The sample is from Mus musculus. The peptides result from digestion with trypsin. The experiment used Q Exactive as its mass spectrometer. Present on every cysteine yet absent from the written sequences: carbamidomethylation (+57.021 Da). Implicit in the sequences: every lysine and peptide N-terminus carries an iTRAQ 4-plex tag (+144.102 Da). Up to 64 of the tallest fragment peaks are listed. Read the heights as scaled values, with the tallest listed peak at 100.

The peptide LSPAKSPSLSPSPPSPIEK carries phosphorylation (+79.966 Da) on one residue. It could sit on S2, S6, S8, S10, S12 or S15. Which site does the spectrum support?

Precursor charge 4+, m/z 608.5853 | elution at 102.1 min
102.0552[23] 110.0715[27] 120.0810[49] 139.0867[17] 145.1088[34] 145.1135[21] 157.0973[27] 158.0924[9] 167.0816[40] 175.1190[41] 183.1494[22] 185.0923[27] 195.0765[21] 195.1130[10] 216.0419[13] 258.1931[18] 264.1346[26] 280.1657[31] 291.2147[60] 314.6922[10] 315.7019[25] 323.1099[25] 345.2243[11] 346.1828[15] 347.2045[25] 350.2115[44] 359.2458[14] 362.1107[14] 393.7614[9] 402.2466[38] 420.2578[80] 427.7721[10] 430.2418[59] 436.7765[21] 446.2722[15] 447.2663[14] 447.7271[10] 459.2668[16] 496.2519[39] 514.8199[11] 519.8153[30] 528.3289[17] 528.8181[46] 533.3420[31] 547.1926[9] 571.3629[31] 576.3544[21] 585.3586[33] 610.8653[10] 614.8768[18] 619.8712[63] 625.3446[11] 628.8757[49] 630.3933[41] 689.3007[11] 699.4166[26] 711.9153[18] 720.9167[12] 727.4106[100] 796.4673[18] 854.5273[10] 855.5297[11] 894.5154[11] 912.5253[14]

Modification site S15, peptide LSPAKSPSLSPSPPS[Phospho]PIEK. Placement on S15 fits y6 2+ at 447.7271, y7 2+ at 496.2519 and b12 2+ at 720.9167; placement on S12 does not. The ion evidence from y7 2+ at 496.2519, b10 2+ at 628.8757 and b12 2+ at 720.9167 matches a modified S15 and not a modification on S10. The fragment evidence, y7 2+ at 496.2519, b8 2+ at 528.8181 and b10 2+ at 628.8757, agrees with S15 but not with S8.

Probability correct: 99%
Fragment matches: y2 (420.2578), b10-H2O 2+ (619.8712), y1 (291.2147), b10 2+ (628.8757), b8 2+ (528.8181), y5-H3PO4 2+ (350.2115), y4 (630.3933), internal SP-H2O (167.0816), y7 2+ (496.2519), y2-H2O (402.2466), intact tag (145.1088), b9 2+ (585.3586), y3 (533.3420), b8-H2O 2+ (519.8153), internal SP (185.0923), internal SP-CO (157.0973), y5-H3PO4 (699.4166), y4 2+ (315.7019), immonium E (102.0552), b9-H2O 2+ (576.3544), b6 2+ (436.7765), b1 (258.1931), b12-H2O 2+ (711.9153), y6-H3PO4 (796.4673), internal SPAK (528.3289), internal PPS[Phospho] (362.1107), y7-H3PO4 2+ (447.2663), b12 2+ (720.9167), b2 (345.2243), b6-H2O 2+ (427.7721), y6 2+ (447.7271), internal PP (195.1130), b6-H2O (854.5273)